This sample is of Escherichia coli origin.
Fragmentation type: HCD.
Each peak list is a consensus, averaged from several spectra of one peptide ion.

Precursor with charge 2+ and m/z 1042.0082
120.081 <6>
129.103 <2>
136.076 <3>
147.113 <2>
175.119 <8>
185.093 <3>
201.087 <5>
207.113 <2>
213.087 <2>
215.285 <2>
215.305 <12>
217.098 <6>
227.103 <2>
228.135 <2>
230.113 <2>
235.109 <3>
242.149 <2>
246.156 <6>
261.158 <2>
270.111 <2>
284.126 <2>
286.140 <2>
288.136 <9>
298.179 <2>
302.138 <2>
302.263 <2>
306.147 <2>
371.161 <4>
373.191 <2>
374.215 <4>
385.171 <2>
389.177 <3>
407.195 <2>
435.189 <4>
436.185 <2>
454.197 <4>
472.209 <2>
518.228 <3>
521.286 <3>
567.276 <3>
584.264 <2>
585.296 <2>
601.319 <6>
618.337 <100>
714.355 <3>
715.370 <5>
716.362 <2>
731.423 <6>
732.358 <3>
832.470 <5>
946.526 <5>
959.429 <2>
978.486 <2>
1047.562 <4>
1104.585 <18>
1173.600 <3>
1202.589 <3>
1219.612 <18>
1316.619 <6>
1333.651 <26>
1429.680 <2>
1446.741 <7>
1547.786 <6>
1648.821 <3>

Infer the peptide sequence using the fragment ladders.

Given a precursor m/z of 1042.0082 and a charge of 2+, the neutral mass equals 2082.002 Da.

y series, read from the C-terminus, beginning at water plus a proton (19.018):
y1 175.119: +156.101 = R
y2 246.156: +71.037 = A
y3 374.215: +128.059 = Q
y4 521.286: +147.071 = F
y5 618.337: +97.051 = P
y6 731.423: +113.086 = L/I
y7 832.470: +101.047 = T
y9 1047.562: +215.092 = possibly N + T, or Q + S (order not shown)
y10 1104.585: +57.023 = G
y11 1219.612: +115.027 = maybe D
y12 1333.651: +114.039 = N
y13 1446.741: +113.090 = L/I
y14 1547.786: +101.045 = T
y15 1648.821: +101.035 = T
From the end of the y ladder to the whole peptide (MH+): 434.19 = residues left unassigned

b-ion series, N-terminus onward, starting at 1.007 (a proton):
b2 235.109: +234.102 = possibly A + Y, or F + S, or H + P (order not shown)
b3 306.147: +71.038 = A
b4 435.189: +129.042 = E

So far the sequence reads {234.102}AETTLN{115.027}G{215.092}TLPFQAR, with masses in place of the unread parts. Mass does not tell L from I, so L stands for either.

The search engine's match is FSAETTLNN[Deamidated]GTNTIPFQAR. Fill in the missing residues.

FS accounts for the 234.102 gap (calc. 234.100).
N[Deamidated] accounts for the 115.027 gap (calc. 115.027).
TN accounts for the 215.092 gap (calc. 215.091).
The peptide's calculated mass is 2082.002 Da.

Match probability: 99%
Labelled peaks: y1 (175.119); y2 (246.156); y3 (374.215); y4 (521.286); y5 (618.337); y6 (731.423); y7 (832.470); y9 (1047.562); y10 (1104.585); y11 (1219.612); y12 (1333.651); y13 (1446.741); y14 (1547.786); y15 (1648.821); b2 (235.109); b3 (306.147); b4 (435.189); y11-NH3 (1202.589); y12-NH3 (1316.619); b2-H2O (217.098); b3-H2O (288.136); b5-H2O (518.228); b7-H2O (732.358); a2 (207.113); a4 (407.195); internal AE (201.087); internal LN (228.135); internal AET-H2O (284.126); internal AET (302.138); internal PFQ (373.191); immonium F (120.081); b4 iso1 (436.185)